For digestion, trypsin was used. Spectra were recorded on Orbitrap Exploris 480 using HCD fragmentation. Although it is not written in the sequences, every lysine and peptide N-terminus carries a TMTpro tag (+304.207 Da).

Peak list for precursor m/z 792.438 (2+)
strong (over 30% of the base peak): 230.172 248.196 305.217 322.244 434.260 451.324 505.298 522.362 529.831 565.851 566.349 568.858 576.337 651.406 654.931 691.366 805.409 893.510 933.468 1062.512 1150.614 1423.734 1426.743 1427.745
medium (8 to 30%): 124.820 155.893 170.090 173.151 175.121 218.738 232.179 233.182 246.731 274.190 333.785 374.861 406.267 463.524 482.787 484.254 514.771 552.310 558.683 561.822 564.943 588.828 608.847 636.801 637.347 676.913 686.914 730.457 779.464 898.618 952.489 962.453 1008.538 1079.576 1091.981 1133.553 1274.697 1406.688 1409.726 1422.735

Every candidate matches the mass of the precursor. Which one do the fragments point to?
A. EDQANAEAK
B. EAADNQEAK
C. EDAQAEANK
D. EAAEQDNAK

EAADNQEAK, option B. Matched b and y ions stand at 8 for A, 16 for B, 4 for C and 10 for D.

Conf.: almost certain, 99%
Matched peaks: 522.36: y2, 434.26: b1, 893.51: y5, 1062.51: b7, 451.32: y1, 691.37: b4, 576.34: b3, 505.30: b2, 305.22: tag ion, 1150.61: y8, 651.41: y3, 805.41: b5, 933.47: b6, 1008.54: y6, 779.46: y4, 1133.55: b8, 1079.58: y7, 406.27: a1